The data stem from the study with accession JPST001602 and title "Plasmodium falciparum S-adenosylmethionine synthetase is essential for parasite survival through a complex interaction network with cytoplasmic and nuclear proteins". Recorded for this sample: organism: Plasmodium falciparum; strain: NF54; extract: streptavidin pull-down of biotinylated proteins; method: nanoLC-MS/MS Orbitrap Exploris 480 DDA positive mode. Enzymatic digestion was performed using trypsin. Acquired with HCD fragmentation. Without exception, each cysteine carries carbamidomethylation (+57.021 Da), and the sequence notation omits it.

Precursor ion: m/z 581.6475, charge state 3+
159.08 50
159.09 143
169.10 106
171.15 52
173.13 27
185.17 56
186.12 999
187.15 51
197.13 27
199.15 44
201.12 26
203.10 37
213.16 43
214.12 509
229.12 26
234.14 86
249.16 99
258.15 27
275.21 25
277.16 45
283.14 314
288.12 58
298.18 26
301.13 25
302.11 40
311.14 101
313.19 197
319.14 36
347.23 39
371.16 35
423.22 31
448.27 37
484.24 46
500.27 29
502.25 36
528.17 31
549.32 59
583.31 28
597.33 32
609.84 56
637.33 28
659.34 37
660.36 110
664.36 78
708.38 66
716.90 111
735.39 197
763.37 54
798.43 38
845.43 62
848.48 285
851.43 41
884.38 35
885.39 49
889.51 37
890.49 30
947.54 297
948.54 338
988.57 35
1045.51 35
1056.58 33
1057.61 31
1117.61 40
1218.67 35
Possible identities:
1. FYLTTEVDKEEIKK: confident, 99%
Modifications: none; Bond coverage: 8 of 13; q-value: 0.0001; Measured neutral mass: 1741.921 Da; Order not fixed by the main ion series: D8-I12
Peak identities: 275.21 y2, 283.14 a2, 311.14 b2, 609.84 y10++, 660.36 y11++, 708.38 y12-NH3++, 716.90 y12++, 798.43 y13++, 889.51 y7, 988.57 y8, 1117.61 y9, 1218.67 y10
Apparently also in the isolation window: NVVLADTTISK (2+, m/z 580.83): 214.12 b2, 234.14 y2, 313.19 b3, 347.23 y3, 448.27 y4, 549.32 y5, 664.36 y6, 735.39 y7, 848.48 y8, 947.54 y9